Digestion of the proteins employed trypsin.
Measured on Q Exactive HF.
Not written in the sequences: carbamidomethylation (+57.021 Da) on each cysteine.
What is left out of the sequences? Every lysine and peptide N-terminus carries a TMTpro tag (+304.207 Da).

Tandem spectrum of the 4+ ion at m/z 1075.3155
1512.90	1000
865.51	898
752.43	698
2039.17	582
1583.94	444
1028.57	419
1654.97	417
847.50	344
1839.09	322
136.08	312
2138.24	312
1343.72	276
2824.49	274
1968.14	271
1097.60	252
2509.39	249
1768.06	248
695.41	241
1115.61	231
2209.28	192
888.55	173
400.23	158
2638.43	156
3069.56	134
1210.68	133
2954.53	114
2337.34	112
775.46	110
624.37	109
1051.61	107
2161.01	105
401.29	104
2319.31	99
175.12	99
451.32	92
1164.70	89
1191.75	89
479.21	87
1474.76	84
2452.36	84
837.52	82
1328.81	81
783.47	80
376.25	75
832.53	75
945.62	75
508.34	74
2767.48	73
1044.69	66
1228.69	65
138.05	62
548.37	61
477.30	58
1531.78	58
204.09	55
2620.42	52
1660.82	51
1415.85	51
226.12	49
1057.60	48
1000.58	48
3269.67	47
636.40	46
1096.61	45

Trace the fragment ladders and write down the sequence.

Precursor m/z 1075.3155, charge 4+, neutral mass 4297.233 Da.

Here is the y series, read from the C-terminus and starting from water plus a proton (19.018):
y1 175.12: +156.10 = R
y3 400.23: +225.11 = possibly P + Q
y4 832.53: +432.30 = K(+304.21)
y5 945.62: +113.09 = L/I
y6 1044.69: +99.07 = V
y7 1191.75: +147.06 = F
y8 1328.81: +137.06 = H
y9 1415.85: +87.04 = S
y10 1512.90: +97.05 = P
y11 1583.94: +71.04 = A
y12 1654.97: +71.03 = A
y13 1768.06: +113.09 = L/I
y14 1839.09: +71.03 = A
y15 1968.14: +129.05 = E
y16 2039.17: +71.03 = A
y17 2138.24: +99.07 = V
y18 2209.28: +71.04 = A
y19 2337.34: +128.06 = Q
y20 2452.36: +115.02 = D
y21 2509.39: +57.03 = G
y22 2638.43: +129.04 = E
y23 2767.48: +129.05 = E
y24 2824.49: +57.01 = G
From the final y ion to the full peptide (MH+): 1473.75 = a gap (residues unknown)

b series from the N-terminal end, starting value H+ (1.007):
b1 376.25: +375.24 = A with the terminal +304.21
b2 477.30: +101.05 = T
b3 624.37: +147.07 = F
b4 695.41: +71.04 = A
b5 752.43: +57.02 = G
b6 865.51: +113.08 = L/I
b7 1028.57: +163.06 = Y
b8 1115.61: +87.04 = S
b9 1228.69: +113.08 = L/I
b10 1343.72: +115.03 = D
b11 1474.76: +131.04 = M
b12 1531.78: +57.02 = G
b13 1660.82: +129.04 = E
b ion 2161.01: +500.19 = a gap (residues unknown)

These steps get as far as ATFAGLYSLDMGEEGDQAVAEALAAPSHFVLK[gap 225.11]R, leaving the gaps open. I and L are not distinguished.

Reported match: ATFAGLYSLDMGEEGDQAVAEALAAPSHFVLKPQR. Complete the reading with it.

The gap of 225.11 is PQ, calculated 225.111.
Its calculated mass is 4297.234 Da, and the precursor gives 4297.233.

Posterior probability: 99%
Marked peaks: 136.08: imm Y, 175.12: y1, 226.12: int PQ, 376.25: b1, 400.23: y3, 477.30: b2, 479.21: int YSLD, 624.37: b3, 695.41: b4, 752.43: b5, 783.47: y11-H2O(2+), 832.53: y4, 837.52: a6, 847.50: b6-H2O, 865.51: b6, 945.62: y5, 1000.58: a7, 1028.57: b7, 1044.69: y6, 1097.60: b8-H2O, 1115.61: b8, 1191.75: y7, 1210.68: b9-H2O, 1228.69: b9, 1328.81: y8, 1343.72: b10, 1415.85: y9, 1474.76: b11, 1512.90: y10, 1531.78: b12, 1583.94: y11, 1654.97: y12, 1660.82: b13, 1768.06: y13, 1839.09: y14, 1968.14: y15, 2039.17: y16, 2138.24: y17, 2161.01: b18, 2209.28: y18, 2319.31: y19-H2O, 2337.34: y19, 2452.36: y20, 2509.39: y21, 2620.42: y22-H2O, 2638.43: y22, 2767.48: y23, 2824.49: y24